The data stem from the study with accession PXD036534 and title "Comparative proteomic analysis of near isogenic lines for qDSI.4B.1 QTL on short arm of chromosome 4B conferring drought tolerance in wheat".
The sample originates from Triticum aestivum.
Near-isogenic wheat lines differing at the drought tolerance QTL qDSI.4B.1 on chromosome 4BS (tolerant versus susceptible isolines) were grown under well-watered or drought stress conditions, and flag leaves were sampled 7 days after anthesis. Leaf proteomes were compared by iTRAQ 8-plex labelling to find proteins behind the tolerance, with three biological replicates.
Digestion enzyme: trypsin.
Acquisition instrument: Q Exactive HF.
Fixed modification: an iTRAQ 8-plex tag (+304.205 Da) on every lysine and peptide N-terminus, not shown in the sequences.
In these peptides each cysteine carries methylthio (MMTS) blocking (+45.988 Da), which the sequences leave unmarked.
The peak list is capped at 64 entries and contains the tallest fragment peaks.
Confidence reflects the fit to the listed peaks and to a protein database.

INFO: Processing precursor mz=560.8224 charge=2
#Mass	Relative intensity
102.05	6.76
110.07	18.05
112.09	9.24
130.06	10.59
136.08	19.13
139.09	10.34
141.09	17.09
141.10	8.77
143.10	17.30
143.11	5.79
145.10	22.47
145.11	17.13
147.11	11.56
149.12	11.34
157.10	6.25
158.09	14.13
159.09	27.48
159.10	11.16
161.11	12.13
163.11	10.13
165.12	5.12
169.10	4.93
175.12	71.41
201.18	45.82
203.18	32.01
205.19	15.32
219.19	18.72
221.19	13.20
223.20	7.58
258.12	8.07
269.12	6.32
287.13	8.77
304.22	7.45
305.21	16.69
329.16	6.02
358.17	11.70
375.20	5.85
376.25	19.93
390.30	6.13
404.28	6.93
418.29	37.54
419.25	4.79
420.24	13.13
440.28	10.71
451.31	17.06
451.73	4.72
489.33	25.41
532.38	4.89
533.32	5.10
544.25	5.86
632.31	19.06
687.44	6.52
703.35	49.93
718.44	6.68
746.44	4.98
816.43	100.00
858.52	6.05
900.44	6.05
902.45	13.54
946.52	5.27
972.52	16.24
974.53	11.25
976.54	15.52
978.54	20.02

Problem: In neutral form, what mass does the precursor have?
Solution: Using (m/z − 1.00728) × 2, the mass is 1119.630 Da.

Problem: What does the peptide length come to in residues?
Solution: Its length is 7 residues.

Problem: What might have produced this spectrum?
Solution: {"LAAWAER": "highly likely"}

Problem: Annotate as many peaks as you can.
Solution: imm E (102.05), imm R-17 (112.09), y1-17 (158.09), imm W (159.09), y1 (175.12), y2-17 (287.13), whole tag (305.21), int(AAW) (329.16), y3-17 (358.17), y3 (375.20), a1 (390.30), b1 (418.29), b2 (489.33), a3 (532.38), y4-17 (544.25), y5 (632.31), y6 (703.35), b4 (746.44), b6 (946.52)

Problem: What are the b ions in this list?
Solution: b1, b2, b4 and b6.